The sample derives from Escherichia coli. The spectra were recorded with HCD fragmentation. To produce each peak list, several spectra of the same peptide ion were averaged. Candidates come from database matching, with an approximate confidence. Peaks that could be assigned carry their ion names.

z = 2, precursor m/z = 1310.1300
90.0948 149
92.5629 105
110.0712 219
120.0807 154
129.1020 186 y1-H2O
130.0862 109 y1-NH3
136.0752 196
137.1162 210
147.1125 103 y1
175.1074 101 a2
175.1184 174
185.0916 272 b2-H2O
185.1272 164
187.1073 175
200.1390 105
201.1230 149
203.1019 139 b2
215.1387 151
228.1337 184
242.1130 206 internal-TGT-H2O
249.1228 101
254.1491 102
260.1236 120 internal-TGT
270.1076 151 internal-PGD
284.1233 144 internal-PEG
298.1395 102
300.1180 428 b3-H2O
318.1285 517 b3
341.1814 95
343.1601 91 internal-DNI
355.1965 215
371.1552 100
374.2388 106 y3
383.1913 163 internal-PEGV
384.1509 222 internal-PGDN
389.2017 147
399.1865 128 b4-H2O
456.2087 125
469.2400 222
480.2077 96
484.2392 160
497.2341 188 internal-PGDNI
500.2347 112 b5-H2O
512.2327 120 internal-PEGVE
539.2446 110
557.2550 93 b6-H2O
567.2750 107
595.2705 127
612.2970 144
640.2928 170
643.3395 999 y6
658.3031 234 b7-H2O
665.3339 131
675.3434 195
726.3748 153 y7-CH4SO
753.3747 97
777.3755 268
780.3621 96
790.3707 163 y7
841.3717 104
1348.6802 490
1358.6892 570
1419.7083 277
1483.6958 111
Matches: {"TTDVTGTIELPEGVEM[+57.0215]VM[+15.9949]PGDNIK": "75%", "TTDVTGTIE[+57.0215]LPEGVEMVM[+15.9949]PGDNIK": "5%"}
Too few site-determining ions to place the modification firmly.